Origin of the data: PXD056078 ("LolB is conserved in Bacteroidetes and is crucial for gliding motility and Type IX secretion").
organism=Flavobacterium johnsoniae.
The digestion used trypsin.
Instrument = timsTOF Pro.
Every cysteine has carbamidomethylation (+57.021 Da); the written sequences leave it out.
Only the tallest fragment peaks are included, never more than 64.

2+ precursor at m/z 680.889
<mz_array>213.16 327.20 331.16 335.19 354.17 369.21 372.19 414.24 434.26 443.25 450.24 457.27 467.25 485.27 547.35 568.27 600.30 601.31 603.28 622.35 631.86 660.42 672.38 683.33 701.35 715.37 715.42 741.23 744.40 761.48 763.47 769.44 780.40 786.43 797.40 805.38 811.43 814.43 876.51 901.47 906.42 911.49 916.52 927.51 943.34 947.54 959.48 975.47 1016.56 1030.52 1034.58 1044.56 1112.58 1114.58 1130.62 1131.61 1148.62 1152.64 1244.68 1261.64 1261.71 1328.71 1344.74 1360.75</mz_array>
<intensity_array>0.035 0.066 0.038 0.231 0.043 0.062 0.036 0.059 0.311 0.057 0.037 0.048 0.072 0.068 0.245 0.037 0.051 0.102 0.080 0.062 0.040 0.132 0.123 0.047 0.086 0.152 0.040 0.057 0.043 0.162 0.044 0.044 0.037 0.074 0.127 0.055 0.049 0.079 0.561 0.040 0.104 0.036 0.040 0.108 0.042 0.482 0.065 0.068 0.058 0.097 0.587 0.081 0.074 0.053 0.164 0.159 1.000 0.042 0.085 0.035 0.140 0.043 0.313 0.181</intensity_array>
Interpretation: VLNSADTIIVTSK
Confidence in the match: secure
Modified residues: none; Theoretical neutral mass: 1359.7609 Da; Intensity explained: 66%; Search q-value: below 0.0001
Annotated peaks:
ion	m/z
y11	1148.62
y10	1034.58
y8	876.51
y9	947.54
y4	434.26
y5	547.35
y3	335.19
y11-18	1130.62
y7	761.48
y12	1261.71
y6	660.42
b8-17	797.40
prec-17^2+	672.38
b9	927.51
b7	701.35
y12-17	1244.68
b8	814.43
b5	485.27
b3	327.20
y12-18^2+	622.35
b4	414.24
y10-18	1016.56
internal DTII	443.25
b6	600.30
b7-18	683.33
b2	213.16